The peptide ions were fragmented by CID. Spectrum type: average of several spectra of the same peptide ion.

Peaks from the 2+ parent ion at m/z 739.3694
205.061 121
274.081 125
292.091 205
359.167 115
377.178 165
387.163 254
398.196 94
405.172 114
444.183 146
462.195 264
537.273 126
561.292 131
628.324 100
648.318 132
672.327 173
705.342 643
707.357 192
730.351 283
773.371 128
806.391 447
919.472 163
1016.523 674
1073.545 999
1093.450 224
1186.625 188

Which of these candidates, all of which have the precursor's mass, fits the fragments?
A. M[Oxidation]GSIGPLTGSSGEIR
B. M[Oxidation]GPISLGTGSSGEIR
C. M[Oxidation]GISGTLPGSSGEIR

A = M[Oxidation]GSIGPLTGSSGEIR.

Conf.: almost certain
What each peak is:
561.292	y5
648.318	y6
705.342	y7
806.391	y8
919.472	y9
1016.523	y10
1073.545	y11
537.273	y11^2+
1186.625	y12
205.061	b2
292.091	b3
405.172	b4
462.195	b5
672.327	b7
773.371	b8
628.324	y13-H2O^2+
274.081	b3-H2O
387.163	b4-H2O
398.196	b5-CH4SO
444.183	b5-H2O
377.178	a4
707.357	precursor-CH4SO^2+
730.351	precursor-H2O^2+